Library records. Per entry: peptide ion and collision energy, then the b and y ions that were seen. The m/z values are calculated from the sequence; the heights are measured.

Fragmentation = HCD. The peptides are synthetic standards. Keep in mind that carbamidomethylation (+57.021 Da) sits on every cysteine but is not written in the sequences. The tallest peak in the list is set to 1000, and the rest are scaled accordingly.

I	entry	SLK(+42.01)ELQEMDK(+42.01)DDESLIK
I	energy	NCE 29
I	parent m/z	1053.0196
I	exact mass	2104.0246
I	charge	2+
147.113 = 210 (y1)
201.123 = 80 (b2)
260.197 = 150 (y2)
371.229 = 1000 (b3)
373.281 = 60 (y3)
460.313 = 290 (y4)
500.271 = 860 (b4)
589.356 = 250 (y5)
613.356 = 260 (b5)
704.383 = 250 (y6)
741.414 = 60 (b6)
819.409 = 300 (y7)
870.457 = 160 (b7)
952.961 = 150 (y15++)
989.515 = 420 (y8)
1104.542 = 590 (y9)
1235.582 = 720 (y10)
1364.625 = 880 (y11)
1492.684 = 490 (y12)
1605.768 = 570 (y13)
1734.810 = 210 (y14)
//

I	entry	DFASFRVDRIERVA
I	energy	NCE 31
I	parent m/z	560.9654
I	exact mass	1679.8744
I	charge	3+
263.103 = 1000 (b2)
674.378 = 667 (y11++)
709.897 = 1000 (y12++)
//

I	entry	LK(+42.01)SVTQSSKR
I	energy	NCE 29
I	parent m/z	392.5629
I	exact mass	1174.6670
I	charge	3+
175.119 = 260 (y1)
239.143 = 80 (y4++)
284.197 = 300 (b2)
303.172 = 50 (y5++)
303.214 = 60 (y2)
353.696 = 480 (y6++)
371.229 = 130 (b3)
390.246 = 230 (y3)
393.721 = 10 (b7++)
403.230 = 120 (y7++)
446.746 = 630 (y8++)
470.297 = 50 (b4)
477.278 = 820 (y4)
531.799 = 510 (y9++)
571.345 = 10 (b5)
605.337 = 410 (y5)
706.384 = 1000 (y6)
805.453 = 120 (y7)
892.485 = 180 (y8)
//

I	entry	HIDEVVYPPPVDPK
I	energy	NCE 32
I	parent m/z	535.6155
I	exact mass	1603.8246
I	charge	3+
147.113 = 140 (y1)
244.166 = 870 (y2)
251.150 = 180 (b2)
366.177 = 80 (b3)
375.213 = 160 (y7++)
495.220 = 300 (b4)
555.314 = 200 (y5)
594.288 = 910 (b5)
652.366 = 790 (y6)
693.357 = 1000 (b6)
749.419 = 750 (y7)
856.420 = 270 (b7)
912.483 = 80 (y8)
//